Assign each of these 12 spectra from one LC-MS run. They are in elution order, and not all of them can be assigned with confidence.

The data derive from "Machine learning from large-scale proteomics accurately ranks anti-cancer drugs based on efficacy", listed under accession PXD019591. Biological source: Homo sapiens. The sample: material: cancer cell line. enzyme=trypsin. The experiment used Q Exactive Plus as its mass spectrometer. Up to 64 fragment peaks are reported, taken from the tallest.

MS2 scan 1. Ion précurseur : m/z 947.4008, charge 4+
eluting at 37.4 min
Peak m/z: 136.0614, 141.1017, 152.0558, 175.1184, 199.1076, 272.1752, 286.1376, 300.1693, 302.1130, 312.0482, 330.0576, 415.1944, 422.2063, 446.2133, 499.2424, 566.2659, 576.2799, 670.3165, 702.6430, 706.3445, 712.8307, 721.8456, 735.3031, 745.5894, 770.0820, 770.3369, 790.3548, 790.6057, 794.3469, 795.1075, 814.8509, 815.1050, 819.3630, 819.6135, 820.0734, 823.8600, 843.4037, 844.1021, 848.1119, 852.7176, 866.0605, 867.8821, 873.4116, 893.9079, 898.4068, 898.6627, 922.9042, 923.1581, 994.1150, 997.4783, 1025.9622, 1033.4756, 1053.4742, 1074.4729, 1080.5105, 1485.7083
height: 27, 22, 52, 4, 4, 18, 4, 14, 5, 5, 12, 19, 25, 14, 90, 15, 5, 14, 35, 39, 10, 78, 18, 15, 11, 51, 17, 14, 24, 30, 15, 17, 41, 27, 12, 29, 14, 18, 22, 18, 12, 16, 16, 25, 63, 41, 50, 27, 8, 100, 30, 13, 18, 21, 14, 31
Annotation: 175.1184 is y1 +R, 706.3445 is y8, 843.4037 is y9 +H, 422.2063 is y9^2+, 997.4783 is y11 +PG, 499.2424 is y11^2+, 735.3031 is y22^3+, 300.1693 is b2 +IW, 415.1944 is b3 +D, 1080.5105 is y12-98, 576.2799 is y13-98^2+, 721.8456 is y16-98^2+, 1485.7083 is b15-98, 272.1752 is a2, 922.9042 is parent-98^4+, 286.1376 is TPS internal, 923.1581 is parent-98^4+ isotope
Potential peptides:
  IWDPTPSHT[+79.9663]PAGAATPGRGDT[+79.9663]PGHAT[+79.9663]PGHGGATSSAR [30%]
  IWDPT[+79.9663]PSHTPAGAATPGRGDT[+79.9663]PGHAT[+79.9663]PGHGGATSSAR [20%]
  IWDPTPS[+79.9663]HTPAGAATPGRGDT[+79.9663]PGHAT[+79.9663]PGHGGATSSAR [15%]
  IWDPTPSHTPAGAAT[+79.9663]PGRGDT[+79.9663]PGHAT[+79.9663]PGHGGATSSAR [10%]
  something else [25%]

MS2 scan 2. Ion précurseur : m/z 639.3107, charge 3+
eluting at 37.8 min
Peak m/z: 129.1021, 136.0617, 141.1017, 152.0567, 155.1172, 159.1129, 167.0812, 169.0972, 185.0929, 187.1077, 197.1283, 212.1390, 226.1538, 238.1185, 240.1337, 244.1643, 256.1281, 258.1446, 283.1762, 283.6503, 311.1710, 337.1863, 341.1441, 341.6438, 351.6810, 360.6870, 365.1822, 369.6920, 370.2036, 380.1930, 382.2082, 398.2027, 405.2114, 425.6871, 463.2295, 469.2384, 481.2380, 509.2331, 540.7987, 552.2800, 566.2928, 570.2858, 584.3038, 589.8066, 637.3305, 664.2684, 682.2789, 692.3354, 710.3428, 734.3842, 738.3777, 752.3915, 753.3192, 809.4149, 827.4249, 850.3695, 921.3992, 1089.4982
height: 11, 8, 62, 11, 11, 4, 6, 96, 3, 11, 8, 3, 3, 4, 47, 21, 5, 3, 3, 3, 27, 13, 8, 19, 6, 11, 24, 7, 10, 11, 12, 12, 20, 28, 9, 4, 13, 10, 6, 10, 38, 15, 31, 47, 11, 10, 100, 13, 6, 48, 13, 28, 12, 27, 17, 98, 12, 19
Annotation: 244.1643 is y2 +PK, 682.2789 is y6, 341.6438 is y6^2+, 753.3192 is y7 +A, 850.3695 is y8 +P, 425.6871 is y8^2+, 921.3992 is y9 +A, 1089.4982 is y11 +PA, 187.1077 is b2 +VS, 258.1446 is b3 +A, 827.4249 is b9, 129.1021 is y1-18, 226.1538 is y2-18, 584.3038 is y6-98, 664.2684 is y6-18, 752.3915 is y8-98, 169.0972 is b2-18, 240.1337 is b3-18, 337.1863 is b4-18, 637.3305 is b7-18, 738.3777 is b8-18, 809.4149 is b9-18, 159.1129 is a2, 167.0812 is PS-18 internal, 185.0929 is PS internal, 197.1283 is PV internal, 238.1185 is SAP-18 internal, 256.1281 is SAP internal, 311.1710 is PVN internal, 382.2082 is APVN internal, 398.2027 is PVNS internal, 570.2858 is PVNSTA internal
Potential peptides:
  VSAPVNSTAPAAPAPSSS[+79.9663]PK [70%]
  VSAPVNSTAPAAPAPSS[+79.9663]SPK [15%]
  something else [15%]

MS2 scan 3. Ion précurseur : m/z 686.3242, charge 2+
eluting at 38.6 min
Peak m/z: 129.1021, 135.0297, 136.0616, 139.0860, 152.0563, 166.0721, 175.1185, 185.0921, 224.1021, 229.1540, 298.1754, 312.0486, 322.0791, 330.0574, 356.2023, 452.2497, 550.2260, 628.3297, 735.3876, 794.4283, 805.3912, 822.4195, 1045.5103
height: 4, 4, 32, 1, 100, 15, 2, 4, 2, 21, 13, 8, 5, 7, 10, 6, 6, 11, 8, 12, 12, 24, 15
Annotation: 229.1540 is y2 +PL, 550.2260 is y5 +PGS[+79.9663], 356.2023 is b3 +QAR, 735.3876 is b7, 822.4195 is b8 +S, 298.1754 is y3-98, 452.2497 is y5-98, 805.3912 is b8-17, 1045.5103 is b11-98, 794.4283 is a8, 322.0791 is PGS[+79.9663] internal
Potential peptides:
  QARPGPQSPGS[+79.9663]PL [90%]
Peptide ends: one end was not made by the enzyme

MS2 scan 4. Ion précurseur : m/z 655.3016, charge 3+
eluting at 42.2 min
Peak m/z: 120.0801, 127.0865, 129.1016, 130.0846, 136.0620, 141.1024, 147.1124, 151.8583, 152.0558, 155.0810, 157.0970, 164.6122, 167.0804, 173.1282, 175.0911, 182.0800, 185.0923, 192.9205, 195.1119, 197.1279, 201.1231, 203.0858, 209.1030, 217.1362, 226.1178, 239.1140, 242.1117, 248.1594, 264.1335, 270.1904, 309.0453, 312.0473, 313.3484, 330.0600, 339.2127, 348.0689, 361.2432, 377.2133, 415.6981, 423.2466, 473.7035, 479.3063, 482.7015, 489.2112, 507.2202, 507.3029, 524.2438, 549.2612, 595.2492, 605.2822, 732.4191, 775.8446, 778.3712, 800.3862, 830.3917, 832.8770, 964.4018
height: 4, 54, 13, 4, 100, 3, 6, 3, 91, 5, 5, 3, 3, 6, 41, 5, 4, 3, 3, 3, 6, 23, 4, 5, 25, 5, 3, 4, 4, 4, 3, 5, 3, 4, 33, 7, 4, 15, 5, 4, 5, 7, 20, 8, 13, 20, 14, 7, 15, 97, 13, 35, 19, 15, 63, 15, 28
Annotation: 182.0800 is y1 +Y, 507.2202 is y4 +HTS, 964.4018 is y9, 482.7015 is y9^2+, 270.1904 is b2 +RL, 605.2822 is b5 +S[+79.9663]PA, 830.3917 is b7 +PQ, 415.6981 is b7^2+, 489.2112 is y4-18, 473.7035 is y9-18^2+, 127.0865 is b2-17^2+, 339.2127 is b3-98, 507.3029 is b5-98, 732.4191 is b7-98, 423.2466 is b8-98^2+, 155.0810 is GP internal, 157.0970 is PS-28 internal, 167.0804 is PS-18 internal, 185.0923 is PS internal, 209.1030 is AH internal, 226.1178 is PQ internal, 239.1140 is HT internal, 242.1117 is GPS internal, 595.2492 is PSSDAH internal
Potential peptides:
  RLS[+79.9663]PAPQLGPSSDAHTSY [90%]
Peptide ends: one end was not made by the enzyme

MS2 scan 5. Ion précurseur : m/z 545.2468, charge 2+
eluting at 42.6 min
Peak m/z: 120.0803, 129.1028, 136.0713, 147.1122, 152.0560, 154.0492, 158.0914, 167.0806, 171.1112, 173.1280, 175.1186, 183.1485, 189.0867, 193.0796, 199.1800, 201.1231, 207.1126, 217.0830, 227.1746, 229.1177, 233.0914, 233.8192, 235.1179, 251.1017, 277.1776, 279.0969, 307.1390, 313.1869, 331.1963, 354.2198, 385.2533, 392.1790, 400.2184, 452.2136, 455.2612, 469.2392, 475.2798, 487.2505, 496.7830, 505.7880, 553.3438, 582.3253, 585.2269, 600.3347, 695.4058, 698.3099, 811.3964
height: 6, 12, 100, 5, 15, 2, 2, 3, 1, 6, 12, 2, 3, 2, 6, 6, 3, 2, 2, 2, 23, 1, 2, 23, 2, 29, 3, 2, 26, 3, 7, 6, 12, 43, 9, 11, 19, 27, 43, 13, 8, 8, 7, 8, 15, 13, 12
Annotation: 147.1122 is y1 +K, 331.1963 is y3 +PS, 585.2269 is y5 +SS[+79.9663], 698.3099 is y6 +I, 811.3964 is y7 +I, 279.0969 is b2 +YD, 392.1790 is b3 +I, 129.1028 is y1-18, 313.1869 is y3-18, 400.2184 is y4-98, 600.3347 is y6-98, 487.2505 is b4-18, 251.1017 is a2
Potential peptides:
  YDIISS[+79.9663]PSK [95%]
Peptide ends: one end was not made by the enzyme

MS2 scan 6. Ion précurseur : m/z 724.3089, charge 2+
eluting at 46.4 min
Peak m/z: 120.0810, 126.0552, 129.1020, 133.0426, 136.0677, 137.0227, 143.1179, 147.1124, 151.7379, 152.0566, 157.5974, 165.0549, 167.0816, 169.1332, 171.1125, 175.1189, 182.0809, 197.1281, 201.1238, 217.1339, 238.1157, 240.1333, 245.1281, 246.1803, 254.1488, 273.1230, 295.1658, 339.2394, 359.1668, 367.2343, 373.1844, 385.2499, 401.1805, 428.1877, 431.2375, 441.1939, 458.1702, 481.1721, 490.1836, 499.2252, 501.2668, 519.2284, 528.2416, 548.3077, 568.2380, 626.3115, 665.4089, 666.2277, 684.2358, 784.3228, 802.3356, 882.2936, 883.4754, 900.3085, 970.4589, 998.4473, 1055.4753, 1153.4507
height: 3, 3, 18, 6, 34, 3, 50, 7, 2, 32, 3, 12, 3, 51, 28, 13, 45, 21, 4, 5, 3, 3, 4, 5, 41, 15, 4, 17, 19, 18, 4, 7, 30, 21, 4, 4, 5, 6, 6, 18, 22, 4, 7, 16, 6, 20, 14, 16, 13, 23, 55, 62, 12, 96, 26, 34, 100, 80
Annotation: 182.0809 is y1 +Y, 295.1658 is y2 +I, 548.3077 is y5 +PVG, 359.1668 is b3 +RSD, 684.2358 is b6 +S[+79.9663]AS, 900.3085 is b8 +SE, 1153.4507 is b11 +PVG, 428.1877 is b4-98, 499.2252 is b5-98, 666.2277 is b6-18, 802.3356 is b8-98, 882.2936 is b8-18, 490.1836 is b9-18^2+, 998.4473 is b10-98, 1055.4753 is b11-98, 528.2416 is b11-98^2+, 143.1179 is GI-28 internal, 169.1332 is PV-28 internal, 171.1125 is GI internal, 197.1281 is PV internal, 254.1488 is PVG internal, 367.2343 is PVGI internal
Potential peptides:
  RSDS[+79.9663]ASSEPVGIY [95%]
Peptide ends: one end was not made by the enzyme

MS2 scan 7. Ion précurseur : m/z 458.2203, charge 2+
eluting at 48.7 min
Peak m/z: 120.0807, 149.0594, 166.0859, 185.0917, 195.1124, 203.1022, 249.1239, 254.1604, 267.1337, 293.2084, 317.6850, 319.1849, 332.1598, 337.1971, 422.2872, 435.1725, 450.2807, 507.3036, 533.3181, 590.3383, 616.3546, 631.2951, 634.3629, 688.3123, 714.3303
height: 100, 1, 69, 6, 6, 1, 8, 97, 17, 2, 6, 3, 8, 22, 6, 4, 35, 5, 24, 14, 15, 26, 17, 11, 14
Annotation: 166.0859 is y1 +F, 267.1337 is y2 +T, 254.1604 is b2 +RP, 435.1725 is b3 +T[+79.9663], 249.1239 is y2-18, 337.1971 is b3-98, 450.2807 is b4-98, 631.2951 is b5-18, 185.0917 is TT-18 internal, 203.1022 is TT internal, 120.0807 is immonium F
Potential peptides:
  RPT[+79.9663]LTTF [99%]
Peptide ends: one end was not made by the enzyme

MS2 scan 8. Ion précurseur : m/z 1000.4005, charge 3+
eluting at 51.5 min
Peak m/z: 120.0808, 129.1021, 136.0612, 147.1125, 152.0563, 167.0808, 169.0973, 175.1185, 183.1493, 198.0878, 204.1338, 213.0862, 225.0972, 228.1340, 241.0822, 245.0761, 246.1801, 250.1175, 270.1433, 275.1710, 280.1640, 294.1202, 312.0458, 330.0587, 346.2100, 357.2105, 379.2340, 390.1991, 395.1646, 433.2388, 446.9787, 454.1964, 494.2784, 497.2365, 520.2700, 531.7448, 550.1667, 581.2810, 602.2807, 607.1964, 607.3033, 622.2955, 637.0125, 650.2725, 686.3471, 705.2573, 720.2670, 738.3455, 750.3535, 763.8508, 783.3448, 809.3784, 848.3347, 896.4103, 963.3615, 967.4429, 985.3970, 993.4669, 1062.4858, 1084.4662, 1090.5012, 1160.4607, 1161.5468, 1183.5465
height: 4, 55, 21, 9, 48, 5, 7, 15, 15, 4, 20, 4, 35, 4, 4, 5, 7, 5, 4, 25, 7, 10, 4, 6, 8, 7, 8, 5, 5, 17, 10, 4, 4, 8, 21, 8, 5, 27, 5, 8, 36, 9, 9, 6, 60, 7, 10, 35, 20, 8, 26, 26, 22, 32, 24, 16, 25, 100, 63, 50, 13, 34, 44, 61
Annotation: 147.1125 is y1 +K, 204.1338 is y2 +G, 275.1710 is y3 +A, 346.2100 is y4 +A, 433.2388 is y5 +S, 520.2700 is y6 +S, 607.3033 is y7 +S, 738.3455 is y8 +M, 809.3784 is y9 +A, 896.4103 is y10 +S, 993.4669 is y11 +P, 497.2365 is y11^2+, 1160.4607 is y12 +S[+79.9663], 225.0972 is b2 +SH, 550.1667 is b5 +S[+79.9663]TG, 607.1964 is b6 +G, 720.2670 is b7 +L, 848.3347 is b8 +Q, 963.3615 is b9 +D, 129.1021 is y1-18, 1062.4858 is y12-98, 531.7448 is y12-98^2+, 1161.5468 is y13-98, 581.2810 is y13-98^2+, 686.3471 is y15-98^2+, 294.1202 is b3-98, 395.1646 is b4-98, 198.0878 is b4-98^2+, 622.2955 is b7-98, 750.3535 is b8-98, 228.1340 is GGL internal
Potential peptides:
  SHS[+79.9663]TGGLQDTGNQS[+79.9663]PLVS[+79.9663]PSAMSSSAAGK [80%]
  SHST[+79.9663]GGLQDTGNQS[+79.9663]PLVS[+79.9663]PSAMSSSAAGK [15%]

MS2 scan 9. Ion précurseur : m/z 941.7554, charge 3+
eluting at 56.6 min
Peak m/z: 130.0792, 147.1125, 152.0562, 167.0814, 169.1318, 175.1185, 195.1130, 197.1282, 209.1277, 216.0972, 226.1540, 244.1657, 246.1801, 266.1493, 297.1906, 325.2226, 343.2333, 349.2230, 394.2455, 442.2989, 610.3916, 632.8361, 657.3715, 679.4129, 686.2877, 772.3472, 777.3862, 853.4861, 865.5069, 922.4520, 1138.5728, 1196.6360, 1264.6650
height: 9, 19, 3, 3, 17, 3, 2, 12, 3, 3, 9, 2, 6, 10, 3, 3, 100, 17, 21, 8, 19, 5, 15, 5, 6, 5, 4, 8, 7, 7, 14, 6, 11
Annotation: 147.1125 is y1 +K, 246.1801 is y2 +V, 343.2333 is y3 +P, 442.2989 is y4 +V, 610.3916 is y6 +PA, 777.3862 is y7 +S[+79.9663], 226.1540 is b2 +KP, 394.2455 is b4 +PA, 325.2226 is y3-18, 679.4129 is y7-98, 1264.6650 is y12-98, 632.8361 is y12-98^2+, 209.1277 is b2-17, 657.3715 is b7-98, 853.4861 is b9-98, 1196.6360 is b12-98, 169.1318 is PV-28 internal, 195.1130 is PP internal, 197.1282 is PV internal, 216.0972 is QS internal, 266.1493 is PPA internal, 686.2877 is PPS[+79.9663]PVQ internal
Potential peptides:
  KPPAPPS[+79.9663]PVQSQS[+79.9663]PSTNWS[+79.9663]PAVPVK [90%]

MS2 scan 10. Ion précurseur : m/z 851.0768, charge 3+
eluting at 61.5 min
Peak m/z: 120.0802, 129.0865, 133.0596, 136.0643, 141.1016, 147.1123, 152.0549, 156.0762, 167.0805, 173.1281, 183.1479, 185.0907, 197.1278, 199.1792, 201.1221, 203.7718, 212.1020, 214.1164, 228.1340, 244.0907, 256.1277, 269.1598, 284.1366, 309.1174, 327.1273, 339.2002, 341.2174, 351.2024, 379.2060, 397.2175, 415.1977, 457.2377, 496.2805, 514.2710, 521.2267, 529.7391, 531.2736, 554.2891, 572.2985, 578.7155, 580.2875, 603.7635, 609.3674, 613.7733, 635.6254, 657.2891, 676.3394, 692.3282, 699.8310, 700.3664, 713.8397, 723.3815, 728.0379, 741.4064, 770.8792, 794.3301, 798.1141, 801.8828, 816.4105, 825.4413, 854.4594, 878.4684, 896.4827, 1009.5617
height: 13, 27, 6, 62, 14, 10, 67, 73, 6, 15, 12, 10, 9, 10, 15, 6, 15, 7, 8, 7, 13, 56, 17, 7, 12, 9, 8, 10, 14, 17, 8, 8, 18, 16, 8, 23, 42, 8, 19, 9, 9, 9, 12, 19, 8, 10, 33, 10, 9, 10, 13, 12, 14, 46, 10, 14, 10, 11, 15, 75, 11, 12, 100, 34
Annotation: 156.0762 is y1 +H, 269.1598 is y2 +L, 397.2175 is y3 +Q, 496.2805 is y4 +V, 609.3674 is y5 +L, 825.4413 is y7 +SE, 896.4827 is y8 +A, 1009.5617 is y9 +L, 379.2060 is y3-18, 878.4684 is y8-18, 327.1273 is b3-98, 578.7155 is b10-18^2+, 256.1277 is PAS internal, 341.2174 is LVQ internal
Potential peptides:
  EQS[+79.9663]PSQHGKDPASLLASELVQLH [70%]
  EQSPSQHGKDPAS[+79.9663]LLASELVQLH [10%]
  EQSPS[+79.9663]QHGKDPASLLASELVQLH [5%]

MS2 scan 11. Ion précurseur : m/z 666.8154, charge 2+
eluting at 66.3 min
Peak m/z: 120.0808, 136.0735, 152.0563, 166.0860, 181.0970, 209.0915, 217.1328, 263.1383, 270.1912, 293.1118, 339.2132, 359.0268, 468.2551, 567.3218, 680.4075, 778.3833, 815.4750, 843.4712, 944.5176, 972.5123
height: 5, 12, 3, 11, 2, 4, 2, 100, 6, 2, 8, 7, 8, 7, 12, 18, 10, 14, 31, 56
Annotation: 166.0860 is y1 +F, 263.1383 is y2 +P, 270.1912 is b2 +RL, 778.3833 is b6, 339.2132 is b3-98, 468.2551 is b4-98, 567.3218 is b5-98, 680.4075 is b6-98, 843.4712 is b7-98, 972.5123 is b8-98, 293.1118 is YE internal, 120.0808 is immonium F, 136.0735 is immonium Y
Potential peptides:
  RLS[+79.9663]EVIYEPF [99%]
Peptide ends: one end was not made by the enzyme

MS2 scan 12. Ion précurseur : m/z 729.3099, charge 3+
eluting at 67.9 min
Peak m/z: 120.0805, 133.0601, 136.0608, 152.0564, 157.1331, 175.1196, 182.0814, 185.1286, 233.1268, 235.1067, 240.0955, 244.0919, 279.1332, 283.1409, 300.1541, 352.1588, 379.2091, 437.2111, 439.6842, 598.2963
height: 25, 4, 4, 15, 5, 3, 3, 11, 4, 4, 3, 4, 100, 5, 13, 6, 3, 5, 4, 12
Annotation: 182.0814 is y1 +Y, 279.1332 is y2 +P, 437.2111 is y4 +GT, 185.1286 is b2 +LA, 300.1541 is b3 +D, 157.1331 is a2, 235.1067 is SF internal, 283.1409 is PAN internal, 120.0805 is immonium F
Potential peptides:
  LADFGSASM[+15.9949]AS[+79.9663]PANSFVGTPY [45%]
  LADFGSASM[+15.9949]ASPANS[+79.9663]FVGTPY [10%]
  LADFGSAS[+79.9663]M[+15.9949]ASPANSFVGTPY [10%]
  LADFGS[+79.9663]ASM[+15.9949]ASPANSFVGTPY [5%]
  something else [30%]